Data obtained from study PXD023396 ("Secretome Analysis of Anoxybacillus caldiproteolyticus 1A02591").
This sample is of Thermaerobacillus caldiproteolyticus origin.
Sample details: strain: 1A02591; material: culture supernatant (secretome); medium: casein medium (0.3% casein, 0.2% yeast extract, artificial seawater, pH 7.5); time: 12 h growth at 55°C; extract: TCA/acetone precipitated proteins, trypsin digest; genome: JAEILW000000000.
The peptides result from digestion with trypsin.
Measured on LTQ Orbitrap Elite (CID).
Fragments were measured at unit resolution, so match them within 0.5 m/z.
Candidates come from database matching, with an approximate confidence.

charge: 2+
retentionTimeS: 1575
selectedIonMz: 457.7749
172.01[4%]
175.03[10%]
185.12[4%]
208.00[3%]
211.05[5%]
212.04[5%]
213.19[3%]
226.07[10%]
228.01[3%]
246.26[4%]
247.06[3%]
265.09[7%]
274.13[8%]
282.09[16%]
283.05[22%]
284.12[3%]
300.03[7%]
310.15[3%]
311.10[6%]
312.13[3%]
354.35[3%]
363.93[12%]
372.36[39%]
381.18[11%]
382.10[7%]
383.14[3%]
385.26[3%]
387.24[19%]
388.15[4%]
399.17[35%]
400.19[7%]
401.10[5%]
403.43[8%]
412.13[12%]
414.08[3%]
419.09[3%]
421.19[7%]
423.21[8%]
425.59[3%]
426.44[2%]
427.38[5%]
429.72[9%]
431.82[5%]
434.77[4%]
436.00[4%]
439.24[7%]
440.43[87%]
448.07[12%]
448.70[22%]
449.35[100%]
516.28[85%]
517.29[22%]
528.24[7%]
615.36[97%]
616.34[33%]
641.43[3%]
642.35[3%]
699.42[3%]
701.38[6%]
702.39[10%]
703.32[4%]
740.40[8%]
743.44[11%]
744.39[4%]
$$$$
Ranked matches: {"GNKVEIVR": "99%"}
Mods: none | Formula: C39H71N13O12 | Intensity explained: 55% | Species: Thermaerobacillus caldiproteolyticus | Observed mass: 913.535 Da | Stretches of unproven order: none
Fragment ions: y1 (175.03), y2 (274.13), y3 (387.24), y4 (516.28), y5 (615.36), y6 (743.44), y6++ (372.36), y7++ (429.72), b2 (172.01), b4 (399.17), b5 (528.24), b6 (641.43), b7 (740.40), b3-H2O (282.09), b3-NH3 (283.05), b4-H2O (381.18), prec-H2O++ (448.70), y3 iso1 (388.15), b4 iso1 (400.19), y4 iso1 (517.29), y5 iso1 (616.34), y6 iso1 (744.39)